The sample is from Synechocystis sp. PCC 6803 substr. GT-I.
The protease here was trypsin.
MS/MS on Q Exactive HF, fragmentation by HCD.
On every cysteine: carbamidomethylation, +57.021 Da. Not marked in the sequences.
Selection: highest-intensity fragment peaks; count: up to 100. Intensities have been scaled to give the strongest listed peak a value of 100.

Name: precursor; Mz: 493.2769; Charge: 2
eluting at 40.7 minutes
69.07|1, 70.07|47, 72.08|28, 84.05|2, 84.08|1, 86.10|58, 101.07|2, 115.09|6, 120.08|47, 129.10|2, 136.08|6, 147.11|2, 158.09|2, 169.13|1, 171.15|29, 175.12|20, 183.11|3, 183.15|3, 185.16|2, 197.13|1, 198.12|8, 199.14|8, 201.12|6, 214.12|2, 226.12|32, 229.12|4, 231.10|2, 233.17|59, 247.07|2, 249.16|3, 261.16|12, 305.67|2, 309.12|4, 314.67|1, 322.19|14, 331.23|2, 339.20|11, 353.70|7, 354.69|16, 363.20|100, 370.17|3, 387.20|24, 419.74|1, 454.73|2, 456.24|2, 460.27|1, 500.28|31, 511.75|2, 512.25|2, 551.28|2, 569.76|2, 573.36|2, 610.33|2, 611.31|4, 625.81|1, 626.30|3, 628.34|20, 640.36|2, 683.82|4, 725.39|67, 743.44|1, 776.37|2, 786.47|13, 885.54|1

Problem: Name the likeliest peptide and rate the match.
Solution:
* FLPQLPDR [firm, 99%]

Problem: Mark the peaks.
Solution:
- 70.07: immonium P
- 84.05: immonium Q-NH3
- 86.10: immonium L/I
- 101.07: immonium Q
- 120.08: immonium F
- 158.09: y1-NH3+
- 175.12: y1+
- 198.12: internal PQ-CO
- 226.12: internal PQ
- 233.17: a2+
- 261.16: b2+
- 305.67: y5-H2O++
- 314.67: y5++
- 339.20: internal LPQ
- 354.69: y6-NH3++
- 363.20: y6++
- 370.17: y3-NH3+
- 387.20: y3+
- 419.74: y7++
- 500.28: y4+
- 551.28: internal PQLPD
- 610.33: y5-H2O+
- 611.31: y5-NH3+
- 628.34: y5+
- 725.39: y6+

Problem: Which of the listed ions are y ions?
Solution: y1, y3, y4, y5, y6 and y7.